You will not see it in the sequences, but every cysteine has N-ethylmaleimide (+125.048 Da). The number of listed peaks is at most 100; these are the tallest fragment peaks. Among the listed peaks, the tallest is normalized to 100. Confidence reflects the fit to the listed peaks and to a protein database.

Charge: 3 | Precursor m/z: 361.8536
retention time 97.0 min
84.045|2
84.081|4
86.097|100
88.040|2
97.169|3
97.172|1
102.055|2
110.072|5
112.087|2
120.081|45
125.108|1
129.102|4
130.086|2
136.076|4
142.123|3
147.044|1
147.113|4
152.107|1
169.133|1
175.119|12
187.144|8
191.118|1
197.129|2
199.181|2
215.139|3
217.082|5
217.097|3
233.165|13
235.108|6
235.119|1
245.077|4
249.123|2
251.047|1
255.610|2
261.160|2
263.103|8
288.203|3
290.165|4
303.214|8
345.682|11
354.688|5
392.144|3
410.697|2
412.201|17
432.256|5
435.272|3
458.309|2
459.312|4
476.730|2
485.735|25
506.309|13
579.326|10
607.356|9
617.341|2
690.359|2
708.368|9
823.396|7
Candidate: LFDEFEKR (99%)
Chemical formula: C50H74N12O15
Monoisotopic mass: 1082.5397 Da
Share of listed intensity explained: 77%
Backbone bonds with an ion: 7 of 7
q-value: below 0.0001
Protein match: Short stop, isoform H (shot, A1Z9J3)
Organism: Drosophila melanogaster
Peak identities:
84.045 E-H2O immonium
84.081 K-NH3 immonium
86.097 L/I immonium
88.040 D immonium
102.055 E immonium
112.087 R-NH3 immonium
120.081 F immonium
175.119 y1
217.082 int. DE-CO
233.165 a2
235.108 int. FD-CO
245.077 int. DE
261.160 b2
263.103 int. FD
290.165 y4++
303.214 y2
345.682 y5-H2O++
354.688 y5++
392.144 int. FDE
412.201 y6++
432.256 y3
476.730 y7-H2O++
485.735 y7++
579.326 y4
690.359 y5-H2O
708.368 y5
823.396 y6

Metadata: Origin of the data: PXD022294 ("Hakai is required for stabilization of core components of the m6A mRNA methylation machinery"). Taxonomy: Drosophila melanogaster. The sample: strain: S2R+; material: cells; genotype: control knockdown (lacZ dsRNA). Protease for the digest: trypsin. Recorded with HCD fragmentation (instrument: Q Exactive Plus).